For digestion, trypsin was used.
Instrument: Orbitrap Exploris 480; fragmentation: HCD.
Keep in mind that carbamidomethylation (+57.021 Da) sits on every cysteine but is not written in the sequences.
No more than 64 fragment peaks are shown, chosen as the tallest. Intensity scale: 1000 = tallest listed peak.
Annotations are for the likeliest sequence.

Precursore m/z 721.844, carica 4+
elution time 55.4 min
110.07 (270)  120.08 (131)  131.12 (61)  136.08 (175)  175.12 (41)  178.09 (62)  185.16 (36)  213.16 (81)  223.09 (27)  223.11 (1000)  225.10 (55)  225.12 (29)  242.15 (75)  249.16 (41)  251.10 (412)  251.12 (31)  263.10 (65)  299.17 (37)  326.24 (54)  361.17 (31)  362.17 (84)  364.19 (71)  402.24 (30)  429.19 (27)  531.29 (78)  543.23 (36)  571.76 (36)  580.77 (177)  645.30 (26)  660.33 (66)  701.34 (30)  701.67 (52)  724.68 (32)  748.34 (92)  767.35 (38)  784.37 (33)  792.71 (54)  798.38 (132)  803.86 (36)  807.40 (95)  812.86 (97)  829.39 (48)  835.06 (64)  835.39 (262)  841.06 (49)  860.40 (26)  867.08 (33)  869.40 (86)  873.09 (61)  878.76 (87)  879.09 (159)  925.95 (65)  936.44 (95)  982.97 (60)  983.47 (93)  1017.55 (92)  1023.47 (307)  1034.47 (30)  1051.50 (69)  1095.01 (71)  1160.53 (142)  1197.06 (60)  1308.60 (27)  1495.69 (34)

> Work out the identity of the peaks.
- y1 +R, 175.12
- y3 +IN, 402.24
- y4 +E, 531.29
- y5 +E, 660.33
- y6 +F, 807.40
- y7 +E, 936.44
- y8 +S, 1023.47
- y9 +H, 1160.53
- y9^2, 580.77
- y12 +TSF, 1495.69
- y12^2, 748.34
- y13^2 +E, 812.86
- y14^2 +L, 869.40
- y15^2 +I, 925.95
- y16^2 +N, 982.97
- y17^2 +H, 1051.50
- y17^3, 701.34
- y18^2 +S, 1095.01
- y20^2 +GF, 1197.06
- y20^3, 798.38
- y21^3 +Q, 841.06
- y22^3 +L, 878.76
- b2 +SY, 251.10
- b3 +L, 364.19
- b9, 1034.47
- y9-H2O^2, 571.76
- y10-H2O^2, 645.30
- y13-H2O^2, 803.86
- y14-H2O^2, 860.40
- a2, 223.11
- SH internal, 225.10
- LQ internal, 242.15
- LQG internal, 299.17
- GFSH internal, 429.19
- imm. H, 110.07
- imm. F, 120.08
- imm. Y, 136.08
- y17^3 13C, 701.67
- y22^3 13C, 879.09
- y16^2 13C, 983.47

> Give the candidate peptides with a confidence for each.
  SYLQGFSHNILETSFHSEFEEINR (confidence 99%)

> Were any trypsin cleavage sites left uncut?
None.